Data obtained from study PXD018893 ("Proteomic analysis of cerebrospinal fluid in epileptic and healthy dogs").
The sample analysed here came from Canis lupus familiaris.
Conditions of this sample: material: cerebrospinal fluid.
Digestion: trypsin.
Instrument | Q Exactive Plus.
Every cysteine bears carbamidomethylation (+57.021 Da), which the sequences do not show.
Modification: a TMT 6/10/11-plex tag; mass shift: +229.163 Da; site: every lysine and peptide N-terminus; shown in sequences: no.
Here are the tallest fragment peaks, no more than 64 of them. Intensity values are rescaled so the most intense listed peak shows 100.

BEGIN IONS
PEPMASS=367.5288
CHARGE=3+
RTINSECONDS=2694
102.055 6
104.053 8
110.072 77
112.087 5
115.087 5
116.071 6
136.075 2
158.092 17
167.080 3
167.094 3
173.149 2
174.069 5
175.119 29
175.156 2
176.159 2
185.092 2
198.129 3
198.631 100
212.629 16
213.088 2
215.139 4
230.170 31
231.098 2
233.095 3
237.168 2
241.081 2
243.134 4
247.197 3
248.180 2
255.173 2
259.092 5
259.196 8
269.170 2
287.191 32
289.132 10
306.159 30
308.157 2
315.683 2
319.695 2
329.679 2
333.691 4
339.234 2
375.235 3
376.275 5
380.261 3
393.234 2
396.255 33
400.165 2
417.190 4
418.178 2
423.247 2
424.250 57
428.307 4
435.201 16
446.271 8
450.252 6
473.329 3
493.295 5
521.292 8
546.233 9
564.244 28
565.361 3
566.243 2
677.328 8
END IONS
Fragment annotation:
175.119	y1+
306.159	y2+
435.201	y3+
564.244	y4+
677.328	y5+
287.191	b1+
424.250	b2+
212.629	b2++
269.170	b3++
333.691	b4++
158.092	y1-NH3+
289.132	y2-NH3+
417.190	y3-H2O+
418.178	y3-NH3+
546.233	y4-H2O+
259.196	a1+
396.255	a2+
215.139	internal-LE-CO
231.098	internal-EE-CO
241.081	internal-EE-H2O
243.134	internal-LE
259.092	internal-EE
102.055	immonium E
104.053	immonium M
110.072	immonium H
112.087	immonium R-NH3
230.170	whole tag
Proposed peptides:
1) GHLEEMR - 99%
Modified residues: only the fixed ones
Elemental formula: C43[13C]4H78N13[15N]O14S
Precursor error: -0.1 ppm
Cleavages seen: 6 of 6
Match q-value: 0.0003
Neutral mass: 1099.565 Da
Order not fixed by the main ion series: none